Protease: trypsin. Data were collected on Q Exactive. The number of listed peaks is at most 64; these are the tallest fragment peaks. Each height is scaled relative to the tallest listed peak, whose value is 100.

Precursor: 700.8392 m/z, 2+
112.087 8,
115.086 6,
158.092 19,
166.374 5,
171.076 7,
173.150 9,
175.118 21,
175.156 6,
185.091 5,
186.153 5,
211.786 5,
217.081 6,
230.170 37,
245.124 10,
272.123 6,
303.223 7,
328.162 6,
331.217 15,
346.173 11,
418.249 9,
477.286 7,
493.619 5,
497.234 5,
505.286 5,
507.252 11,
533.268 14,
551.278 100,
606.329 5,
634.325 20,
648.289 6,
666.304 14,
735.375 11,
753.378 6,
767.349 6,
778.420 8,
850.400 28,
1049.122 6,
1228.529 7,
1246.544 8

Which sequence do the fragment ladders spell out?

Neutral mass 1399.664 Da (precursor m/z 700.8392, 2+).

Beginning at water plus a proton (19.018), read the y ions from the C-terminus:
y1 175.118: +156.100 = R
y ion 551.278: +376.160 = a stretch that the mass alone does not identify
y ion 666.304: +115.026 = tentatively D
y ion 767.349: +101.045 = T
Delta (MH+ - last y): 633.32 = a stretch that the mass alone does not identify

Start at 1.007 (a proton) and follow the b series from the N-terminus:
b1 331.217: +330.210 = T with the terminal +229.16
b2 418.249: +87.032 = S
b3 505.286: +87.037 = S
b4 634.325: +129.039 = E
b5 735.375: +101.050 = T
b6 850.400: +115.025 = tentatively D

Combined: (tmt)-TSSET[115.025 Da][376.160 Da]R. These steps give only the mass of each gap.

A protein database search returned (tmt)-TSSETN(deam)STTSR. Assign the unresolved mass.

115.025: N(deam), 115.027 by calculation
376.160: STTS, 376.159 by calculation
Total: 1399.663 Da calculated, 1399.664 Da from the precursor.

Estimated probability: 99%
Assignments: imm(R-NH3) (112.087); y_1-NH3 (158.092); y_1 (175.118); internal-SE (217.081); whole tag (230.170); y_2-NH3 (245.124); a_1 (303.223); b_1 (331.217); y_3-NH3 (346.173); b_2 (418.249); a_3 (477.286); b_3 (505.286); y_5-H2O (533.268); y_5 (551.278); a_4 (606.329); b_4 (634.325); y_6-H2O (648.289); y_6 (666.304); b_5 (735.375); y_7 (767.349); b_6 (850.400)